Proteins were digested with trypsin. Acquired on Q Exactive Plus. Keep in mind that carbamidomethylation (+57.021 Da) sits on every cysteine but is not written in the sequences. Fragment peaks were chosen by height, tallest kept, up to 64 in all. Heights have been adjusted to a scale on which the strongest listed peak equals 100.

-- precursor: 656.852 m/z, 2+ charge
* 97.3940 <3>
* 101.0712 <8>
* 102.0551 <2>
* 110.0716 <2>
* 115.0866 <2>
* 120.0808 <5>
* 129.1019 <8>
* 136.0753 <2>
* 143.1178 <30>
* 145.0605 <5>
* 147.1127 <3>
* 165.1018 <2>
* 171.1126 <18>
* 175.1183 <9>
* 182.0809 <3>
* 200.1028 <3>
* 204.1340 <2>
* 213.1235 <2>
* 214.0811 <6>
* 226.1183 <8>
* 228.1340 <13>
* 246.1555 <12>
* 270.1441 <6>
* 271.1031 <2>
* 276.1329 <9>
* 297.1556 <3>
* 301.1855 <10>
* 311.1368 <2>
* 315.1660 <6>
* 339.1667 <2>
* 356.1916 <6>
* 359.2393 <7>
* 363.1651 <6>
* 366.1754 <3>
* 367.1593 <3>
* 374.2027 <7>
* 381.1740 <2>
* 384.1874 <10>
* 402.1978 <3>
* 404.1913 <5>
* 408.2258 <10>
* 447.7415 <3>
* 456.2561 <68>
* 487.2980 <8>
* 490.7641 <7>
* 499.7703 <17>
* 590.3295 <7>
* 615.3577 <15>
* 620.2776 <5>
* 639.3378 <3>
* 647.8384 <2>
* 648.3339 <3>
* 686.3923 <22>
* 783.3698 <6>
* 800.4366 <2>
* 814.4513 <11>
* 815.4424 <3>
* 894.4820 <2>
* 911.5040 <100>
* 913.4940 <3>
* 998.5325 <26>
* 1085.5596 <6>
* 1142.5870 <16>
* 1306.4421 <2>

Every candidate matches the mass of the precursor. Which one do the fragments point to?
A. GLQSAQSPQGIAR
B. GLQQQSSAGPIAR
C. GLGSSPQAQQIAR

(C)
A count of matched b and y ions gives 5 for A, 5 for B and 17 for C.

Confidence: very high, 99%
Annotation: immonium Q 101.0712, a(2) 143.1178, internal GS 145.0605, b(2) 171.1126, y(1) 175.1183, internal QA 200.1028, internal PQ 226.1183, b(3) 228.1340, y(2) 246.1555, b(4)-H2O 297.1556, b(4) 315.1660, y(3) 359.2393, a(5) 374.2027, b(5)-H2O 384.1874, b(5) 402.1978, y(8)-NH3 2+ 447.7415, y(8) 2+ 456.2561, y(4) 487.2980, y(9)-H2O 2+ 490.7641, y(9) 2+ 499.7703, y(5) 615.3577, precursor-NH3 2+ 648.3339, y(6) 686.3923, y(7) 814.4513, y(8)-NH3 894.4820, y(8) 911.5040, y(9) 998.5325, y(10) 1085.5596, y(11) 1142.5870